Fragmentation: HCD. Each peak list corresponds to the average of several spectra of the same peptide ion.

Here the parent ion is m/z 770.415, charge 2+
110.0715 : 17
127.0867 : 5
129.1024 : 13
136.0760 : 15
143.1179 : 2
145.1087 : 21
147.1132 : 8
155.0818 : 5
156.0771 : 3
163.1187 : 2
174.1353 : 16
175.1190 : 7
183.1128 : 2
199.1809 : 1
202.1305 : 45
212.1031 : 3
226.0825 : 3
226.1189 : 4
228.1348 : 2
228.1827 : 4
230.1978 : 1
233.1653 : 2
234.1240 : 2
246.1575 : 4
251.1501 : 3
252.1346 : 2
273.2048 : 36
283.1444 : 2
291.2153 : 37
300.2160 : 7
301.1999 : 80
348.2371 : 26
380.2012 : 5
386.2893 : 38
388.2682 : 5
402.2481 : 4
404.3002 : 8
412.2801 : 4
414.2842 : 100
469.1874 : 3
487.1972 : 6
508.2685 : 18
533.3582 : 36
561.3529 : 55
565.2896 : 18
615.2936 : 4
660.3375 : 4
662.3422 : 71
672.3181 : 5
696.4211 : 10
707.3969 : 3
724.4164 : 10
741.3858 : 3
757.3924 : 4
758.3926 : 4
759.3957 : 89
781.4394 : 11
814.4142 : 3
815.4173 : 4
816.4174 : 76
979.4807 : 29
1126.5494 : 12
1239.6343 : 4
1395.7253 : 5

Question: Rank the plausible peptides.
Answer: (itraq4)-GVLFYGPPGC(cam)GK(itraq4)
Conf.: 99%
Not ruled out: nothing close

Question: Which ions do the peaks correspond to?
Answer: {"y1": 291.2153, "y2": 348.2371, "y3": 508.2685, "y4": 565.2896, "y5": 662.3422, "y6": 759.3957, "y6++": 380.2012, "y7": 816.4174, "y8": 979.4807, "y9": 1126.5494, "y10": 1239.6343, "b1": 202.1305, "b2": 301.1999, "b3": 414.2842, "b4": 561.3529, "b5": 724.4164, "b6": 781.4394, "a1": 174.1353, "a2": 273.2048, "a3": 386.2893, "a4": 533.3582, "a5": 696.4211, "internal GP-CO": 127.0867, "internal GP": 155.0818, "internal GPP": 252.1346, "internal PPGC(cam)G": 469.1874, "immonium Y": 136.0760, "whole tag": 145.1087}

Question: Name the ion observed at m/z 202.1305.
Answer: You are looking at b1 at m/z 202.1305, which corresponds to the first residue (G), charge 1+.

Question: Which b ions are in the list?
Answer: b1, b2, b3, b4, b5 and b6.

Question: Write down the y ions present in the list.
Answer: y1, y2, y3, y4, y5, y6, y7, y8, y9 and y10.